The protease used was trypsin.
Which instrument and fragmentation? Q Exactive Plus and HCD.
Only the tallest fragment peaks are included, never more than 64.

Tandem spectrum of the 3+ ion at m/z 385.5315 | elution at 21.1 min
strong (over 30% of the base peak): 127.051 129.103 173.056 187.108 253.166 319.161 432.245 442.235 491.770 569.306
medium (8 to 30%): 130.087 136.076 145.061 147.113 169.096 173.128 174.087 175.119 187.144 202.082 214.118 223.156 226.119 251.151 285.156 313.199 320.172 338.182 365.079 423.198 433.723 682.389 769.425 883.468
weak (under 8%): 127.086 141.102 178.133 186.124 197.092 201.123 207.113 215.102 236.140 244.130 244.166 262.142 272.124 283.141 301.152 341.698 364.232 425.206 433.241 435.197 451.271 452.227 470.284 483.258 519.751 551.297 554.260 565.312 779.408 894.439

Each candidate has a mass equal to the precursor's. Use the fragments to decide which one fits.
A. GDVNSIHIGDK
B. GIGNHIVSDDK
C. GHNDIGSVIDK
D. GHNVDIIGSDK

A
How many b and y ions does each candidate match? 14 for A, 2 for B, 2 for C and 2 for D.

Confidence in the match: almost certain, 99%
Peak identities: 129.103 y1-H2O, 130.087 y1-NH3, 145.061 a2, 147.113 y1, 173.056 b2, 173.128 int(SI-CO), 174.087 int(NS-CO), 186.124 int(VN-CO), 187.108 int(DV-CO), 201.123 int(SI), 202.082 int(NS), 214.118 int(VN), 215.102 int(DV), 223.156 int(IH-CO), 244.130 a3, 251.151 int(IH), 262.142 y2, 272.124 b3, 285.156 y5^2, 301.152 y3-H2O, 319.161 y3, 320.172 int(SIH-H2O), 338.182 int(SIH), 341.698 y6^2, 364.232 int(IHI), 423.198 int(HIGD), 432.245 y4, 433.723 y8-NH3^2, 442.235 y8^2, 452.227 int(NSIH), 483.258 y9-NH3^2, 491.770 y9^2, 551.297 y5-H2O, 569.306 y5, 682.389 y6, 769.425 y7, 883.468 y8